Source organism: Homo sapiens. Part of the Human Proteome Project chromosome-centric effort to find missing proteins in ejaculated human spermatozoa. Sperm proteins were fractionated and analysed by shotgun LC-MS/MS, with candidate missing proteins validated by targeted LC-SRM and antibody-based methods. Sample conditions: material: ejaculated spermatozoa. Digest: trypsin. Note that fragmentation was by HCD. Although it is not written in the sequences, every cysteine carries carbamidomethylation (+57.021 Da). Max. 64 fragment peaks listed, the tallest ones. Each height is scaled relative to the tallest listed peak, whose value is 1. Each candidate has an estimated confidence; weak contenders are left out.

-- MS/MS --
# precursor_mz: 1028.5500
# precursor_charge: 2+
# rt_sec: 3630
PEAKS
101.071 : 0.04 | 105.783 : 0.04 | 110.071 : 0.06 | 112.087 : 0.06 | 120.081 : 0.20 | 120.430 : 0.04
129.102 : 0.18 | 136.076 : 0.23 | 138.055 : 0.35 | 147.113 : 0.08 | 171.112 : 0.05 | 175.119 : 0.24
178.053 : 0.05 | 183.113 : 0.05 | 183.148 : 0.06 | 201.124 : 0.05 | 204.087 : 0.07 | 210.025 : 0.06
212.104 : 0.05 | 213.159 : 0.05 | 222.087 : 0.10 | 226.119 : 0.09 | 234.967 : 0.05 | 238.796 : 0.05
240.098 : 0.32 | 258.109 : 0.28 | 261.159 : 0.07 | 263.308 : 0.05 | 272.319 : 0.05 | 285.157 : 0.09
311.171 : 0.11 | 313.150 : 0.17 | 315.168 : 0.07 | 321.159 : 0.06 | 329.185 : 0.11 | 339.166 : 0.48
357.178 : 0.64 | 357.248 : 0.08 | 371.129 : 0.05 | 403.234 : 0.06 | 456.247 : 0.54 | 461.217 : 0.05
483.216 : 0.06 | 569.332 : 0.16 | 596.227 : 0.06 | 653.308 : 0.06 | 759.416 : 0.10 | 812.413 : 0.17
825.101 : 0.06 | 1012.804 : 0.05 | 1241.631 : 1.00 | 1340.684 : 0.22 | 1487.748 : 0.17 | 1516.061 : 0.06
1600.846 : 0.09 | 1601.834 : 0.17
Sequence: [+42.0106]-NTVVLFVPQQEAWVVER - 99%
Modified residues: acetylation on the N-terminus
Molecular formula: C95H146N24O27
Residues the ladder does not order: N1-T2, F6-V7, P8-E11, A12-V14, V15-E16
Fragment matches:
  175.119 y_1
  403.234 y_3
  759.416 y_6
  1241.631 y_10
  1600.846 y_13
  258.109 b_2
  357.178 b_3
  456.247 b_4
  569.332 b_5
  240.098 b_2-H2O
  339.166 b_3-H2O
  329.185 a_3
  183.113 internal-TV-H2O
  201.124 internal-TV
  213.159 internal-VL
  226.119 internal-PQ
  261.159 internal-LF
  101.071 imm Q
  112.087 imm R-NH3
  120.081 imm F